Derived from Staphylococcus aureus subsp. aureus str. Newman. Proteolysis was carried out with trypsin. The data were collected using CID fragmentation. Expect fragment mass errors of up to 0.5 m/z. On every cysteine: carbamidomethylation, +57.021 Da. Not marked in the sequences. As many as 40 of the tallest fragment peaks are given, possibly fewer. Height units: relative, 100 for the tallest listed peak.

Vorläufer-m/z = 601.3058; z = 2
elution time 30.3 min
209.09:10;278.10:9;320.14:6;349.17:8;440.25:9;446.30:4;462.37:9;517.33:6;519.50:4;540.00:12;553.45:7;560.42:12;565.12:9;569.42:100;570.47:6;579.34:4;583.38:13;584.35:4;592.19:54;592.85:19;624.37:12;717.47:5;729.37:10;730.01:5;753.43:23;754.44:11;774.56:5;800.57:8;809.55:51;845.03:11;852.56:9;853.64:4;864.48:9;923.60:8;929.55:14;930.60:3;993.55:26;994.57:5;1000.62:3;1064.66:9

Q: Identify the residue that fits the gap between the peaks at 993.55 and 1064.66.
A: Between the peaks lies a gap of 71.11, matching alanine (A), for which the residue mass is 71.04.

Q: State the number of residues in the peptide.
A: Residues: 11.

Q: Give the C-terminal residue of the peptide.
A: Arginine, written R.

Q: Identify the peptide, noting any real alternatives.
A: HAEM(+15.99)SLASLAR (confidence 0.99)

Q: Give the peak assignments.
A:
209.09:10 b2;278.10:9 ?;320.14:6 b3-H2O;349.17:8 ?;440.25:9 ?;446.30:4 y4;462.37:9 ?;517.33:6 y5;519.50:4 ?;540.00:12 ?;553.45:7 ?;560.42:12 ?;565.12:9 ?;569.42:100 ?;570.47:6 ?;579.34:4 ?;583.38:13 ?;584.35:4 ?;592.19:54 precursor-H2O^2+;592.85:19 ?;624.37:12 ?;717.47:5 y7;729.37:10 ?;730.01:5 ?;753.43:23 ?;754.44:11 ?;774.56:5 ?;800.57:8 ?;809.55:51 ?;845.03:11 ?;852.56:9 ?;853.64:4 ?;864.48:9 y8;923.60:8 ?;929.55:14 ?;930.60:3 ?;993.55:26 y9;994.57:5 y9 isotope;1000.62:3 ?;1064.66:9 y10

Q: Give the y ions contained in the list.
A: y4, y5, y7, y8, y9 and y10.

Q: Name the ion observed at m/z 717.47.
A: The peak at m/z 717.47 is y7: the last 7 residues (SLASLAR), charge 1+.